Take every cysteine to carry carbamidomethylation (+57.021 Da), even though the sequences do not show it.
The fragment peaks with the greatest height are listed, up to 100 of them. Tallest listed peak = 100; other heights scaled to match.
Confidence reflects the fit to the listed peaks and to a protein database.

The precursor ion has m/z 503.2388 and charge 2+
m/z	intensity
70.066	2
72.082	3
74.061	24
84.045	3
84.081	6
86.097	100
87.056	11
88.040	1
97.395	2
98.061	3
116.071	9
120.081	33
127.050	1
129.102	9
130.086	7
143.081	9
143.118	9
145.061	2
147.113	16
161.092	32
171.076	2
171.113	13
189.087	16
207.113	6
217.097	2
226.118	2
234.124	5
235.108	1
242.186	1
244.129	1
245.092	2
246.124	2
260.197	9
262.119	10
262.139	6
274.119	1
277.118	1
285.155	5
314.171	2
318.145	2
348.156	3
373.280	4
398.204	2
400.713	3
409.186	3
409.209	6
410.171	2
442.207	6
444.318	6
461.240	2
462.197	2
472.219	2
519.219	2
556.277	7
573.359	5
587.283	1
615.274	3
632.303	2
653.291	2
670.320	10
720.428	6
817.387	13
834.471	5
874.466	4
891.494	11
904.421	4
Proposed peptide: TSFNFFDK (99%)
Formula: C48H64N10O14
Theoretical neutral mass: 1004.4603 Da
Taxon: Porites lobata
Neutral mass: 1004.463 Da
Annotated peaks: a1 74.061, immonium K-NH3 84.081, immonium N 87.056, immonium D 88.040, immonium F 120.081, y1-H2O 129.102, y1-NH3 130.086, y1 147.113, a2 161.092, b2-H2O 171.076, b2 189.087, y2-H2O 244.129, y2 262.139, b3-H2O 318.145, int. FNF 409.186, y3 409.209, int. FFD 410.171, y4 556.277, y5-NH3 653.291, y5 670.320, y6 817.387, y7 904.421

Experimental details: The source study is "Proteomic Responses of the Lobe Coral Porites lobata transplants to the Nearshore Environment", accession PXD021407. Sample organism: Porites lobata. Sample conditions: material: coral fragment; extract: host S9 post-mitochondrial protein fraction, tryptic digest. Enzymatic digestion was performed using trypsin. The fragmentation method was HCD, and the measurements were made on Q Exactive.